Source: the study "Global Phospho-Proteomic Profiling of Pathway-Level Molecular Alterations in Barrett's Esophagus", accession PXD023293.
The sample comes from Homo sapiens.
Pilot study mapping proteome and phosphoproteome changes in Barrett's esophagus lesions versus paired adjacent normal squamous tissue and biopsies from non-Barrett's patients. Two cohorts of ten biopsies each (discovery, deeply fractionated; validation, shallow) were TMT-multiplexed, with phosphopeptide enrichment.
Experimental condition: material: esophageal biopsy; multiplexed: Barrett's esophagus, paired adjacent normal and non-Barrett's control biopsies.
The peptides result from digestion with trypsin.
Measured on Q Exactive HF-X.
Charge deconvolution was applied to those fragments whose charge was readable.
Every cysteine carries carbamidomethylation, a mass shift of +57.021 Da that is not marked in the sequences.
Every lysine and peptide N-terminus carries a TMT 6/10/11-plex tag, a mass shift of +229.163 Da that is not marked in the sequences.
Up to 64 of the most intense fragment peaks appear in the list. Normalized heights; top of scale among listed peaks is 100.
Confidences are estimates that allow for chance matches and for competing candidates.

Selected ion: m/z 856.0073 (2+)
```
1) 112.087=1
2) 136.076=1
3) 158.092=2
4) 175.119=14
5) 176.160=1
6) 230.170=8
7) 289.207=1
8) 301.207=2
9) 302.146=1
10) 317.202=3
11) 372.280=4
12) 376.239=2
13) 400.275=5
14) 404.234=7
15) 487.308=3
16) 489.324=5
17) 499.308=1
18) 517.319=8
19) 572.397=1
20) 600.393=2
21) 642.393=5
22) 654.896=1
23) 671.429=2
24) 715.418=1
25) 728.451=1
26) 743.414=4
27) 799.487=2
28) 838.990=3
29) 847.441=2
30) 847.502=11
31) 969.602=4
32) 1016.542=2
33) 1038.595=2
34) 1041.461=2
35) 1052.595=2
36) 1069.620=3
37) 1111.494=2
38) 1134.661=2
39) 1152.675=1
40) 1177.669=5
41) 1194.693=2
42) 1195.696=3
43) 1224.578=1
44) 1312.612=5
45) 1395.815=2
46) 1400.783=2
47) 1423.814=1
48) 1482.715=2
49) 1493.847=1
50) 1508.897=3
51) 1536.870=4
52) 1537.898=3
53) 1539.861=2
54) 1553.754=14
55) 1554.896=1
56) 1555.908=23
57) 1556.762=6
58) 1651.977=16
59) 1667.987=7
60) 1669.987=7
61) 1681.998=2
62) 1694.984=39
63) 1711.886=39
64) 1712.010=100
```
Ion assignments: 175.119 [y1], 642.393 [y6], 1194.693 [y11], 317.202 [b1], 404.234 [b2], 517.319 [b3], 743.414 [b5], 1069.620 [b8], 1423.814 [b12], 158.092 [y1-NH3], 1177.669 [y11-NH3], 499.308 [b3-H2O], 1052.595 [b8-NH3], 289.207 [a1], 376.239 [a2], 489.324 [a3], 715.418 [a5], 1395.815 [a12], 112.087 [imm. R-NH3], 230.170 [tag ion], 1195.696 [y11 isotope]
Peptide matches:
#1 SSLPEGIRPGTVLR, probability 0.99
Modifications: only the fixed ones
Molecular formula: C72[13C]4H132N21[15N]O22
Calculated monoisotopic mass: 1709.9991 Da
Mass error: +0.5 ppm
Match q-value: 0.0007
Protein: Galectin-7 (LGALS7, P47929)
Protein's organism: Homo sapiens
Precursor neutral mass: 1710.000 Da
Order not fixed by the main ion series: P4-E5, G6-R8, P9-V12